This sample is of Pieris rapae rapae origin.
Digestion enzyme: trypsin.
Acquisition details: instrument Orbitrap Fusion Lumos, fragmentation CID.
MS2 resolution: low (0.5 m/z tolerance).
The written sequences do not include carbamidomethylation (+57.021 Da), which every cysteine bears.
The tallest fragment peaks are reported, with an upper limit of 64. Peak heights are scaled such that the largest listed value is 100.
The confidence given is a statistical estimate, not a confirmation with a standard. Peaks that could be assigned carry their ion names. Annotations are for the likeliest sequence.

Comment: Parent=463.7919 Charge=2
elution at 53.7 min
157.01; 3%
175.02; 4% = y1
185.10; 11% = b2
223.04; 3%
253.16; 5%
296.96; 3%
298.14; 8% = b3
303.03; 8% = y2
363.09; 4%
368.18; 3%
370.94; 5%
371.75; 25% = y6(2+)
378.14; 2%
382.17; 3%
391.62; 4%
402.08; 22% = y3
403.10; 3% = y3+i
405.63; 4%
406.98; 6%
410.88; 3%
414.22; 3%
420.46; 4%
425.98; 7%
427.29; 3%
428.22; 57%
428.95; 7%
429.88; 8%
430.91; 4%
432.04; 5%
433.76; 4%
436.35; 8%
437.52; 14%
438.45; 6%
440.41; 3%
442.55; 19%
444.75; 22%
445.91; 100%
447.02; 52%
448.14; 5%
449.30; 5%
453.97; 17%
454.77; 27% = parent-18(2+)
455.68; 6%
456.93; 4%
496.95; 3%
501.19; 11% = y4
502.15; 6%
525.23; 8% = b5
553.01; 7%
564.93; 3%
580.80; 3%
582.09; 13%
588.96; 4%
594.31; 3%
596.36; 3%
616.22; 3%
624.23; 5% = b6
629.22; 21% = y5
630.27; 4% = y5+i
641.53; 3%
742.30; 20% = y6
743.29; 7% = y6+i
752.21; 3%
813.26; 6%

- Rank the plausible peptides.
  1) IALQVVQR | firm

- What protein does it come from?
  Myosin heavy chain, muscle (PIBRA_LOCUS5448, A0A9P0TE23, Pieris brassicae), residues 933 to 940; the same sequence is also encoded elsewhere (other genes: 1).

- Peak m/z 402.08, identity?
  The peak at m/z 402.08 is assigned to y3, which represents the last 3 residues (VQR), charge 1+.

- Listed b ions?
  b2, b3, b5 and b6.